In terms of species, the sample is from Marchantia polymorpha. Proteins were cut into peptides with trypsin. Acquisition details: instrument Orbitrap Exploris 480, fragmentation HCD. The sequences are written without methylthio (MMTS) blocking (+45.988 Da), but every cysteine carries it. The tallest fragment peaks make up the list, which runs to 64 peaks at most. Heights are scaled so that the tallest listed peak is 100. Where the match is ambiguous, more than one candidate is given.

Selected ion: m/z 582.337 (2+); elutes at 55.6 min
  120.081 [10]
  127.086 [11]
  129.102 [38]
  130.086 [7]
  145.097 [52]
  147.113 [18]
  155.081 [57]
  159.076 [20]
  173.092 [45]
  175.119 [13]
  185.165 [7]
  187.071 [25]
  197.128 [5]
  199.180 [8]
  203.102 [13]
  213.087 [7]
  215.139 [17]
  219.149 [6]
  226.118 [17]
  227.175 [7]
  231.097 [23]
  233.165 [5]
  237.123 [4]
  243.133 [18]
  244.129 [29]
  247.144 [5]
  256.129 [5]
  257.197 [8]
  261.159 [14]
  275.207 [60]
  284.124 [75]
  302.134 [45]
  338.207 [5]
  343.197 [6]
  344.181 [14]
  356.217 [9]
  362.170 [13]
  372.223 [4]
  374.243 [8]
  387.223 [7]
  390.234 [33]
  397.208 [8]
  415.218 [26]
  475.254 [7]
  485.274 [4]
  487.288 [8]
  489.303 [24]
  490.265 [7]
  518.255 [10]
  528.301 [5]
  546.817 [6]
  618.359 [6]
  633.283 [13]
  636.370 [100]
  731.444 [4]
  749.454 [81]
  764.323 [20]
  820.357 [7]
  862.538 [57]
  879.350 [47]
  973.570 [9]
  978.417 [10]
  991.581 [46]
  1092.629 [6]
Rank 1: ATELIFVDKK
Match confidence: confident, 99%
Other contenders: -
Modified residues: none; Elemental formula: C54H90N12O16; Intensity explained: 83%; Protein match: Uncharacterized protein (AXG93_399s1250, A0A176WL04)
Marked peaks: 636.370 y5+ | 749.454 y6+ | 284.124 b3-H2O+ | 275.207 y2+ | 155.081 b2-H2O+ | 862.538 y7+ | 145.097 a2+ | 991.581 y8+ | 302.134 b3+ | 173.092 b2+ | 129.102 y1-H2O+ | 390.234 y3+ | 244.129 int. DK | 415.218 b4+ | 489.303 y4+ | 231.097 int. TE | 243.133 int. EL | 147.113 y1+ | 215.139 int. EL-CO | 261.159 int. IF | 344.181 int. TEL | 362.170 int. FVD | 203.102 int. TE-CO | 120.081 imm F | 973.570 y8-H2O+ | 356.217 int. ELI | 397.208 b4-H2O+ | 374.243 int. LIF | 199.180 int. LI-CO | 487.288 y8-H2O++ | 257.197 y2-H2O+ | 227.175 int. LI | 130.086 y1-NH3+ | 475.254 int. IFVD | 213.087 int. TE-H2O | 387.223 a4+ | 490.265 int. FVDK | 546.817 y9++ | 343.197 int. VDK | 618.359 y5-H2O+ | 1092.629 y9+ | 219.149 int. FV-CO | 247.144 int. FV | 233.165 int. IF-CO | 338.207 int. ELI-H2O | 528.301 b5+ | 731.444 y6-H2O+ | 372.223 y3-H2O+
Further peaks fit a co-eluting peptide: DAVDMDEVDR [z=2] - 175.119 y1+ | 187.071 b2+ | 518.255 y4+ | 633.283 y5+ | 764.323 y6+ | 879.350 y7+ | 978.417 y8+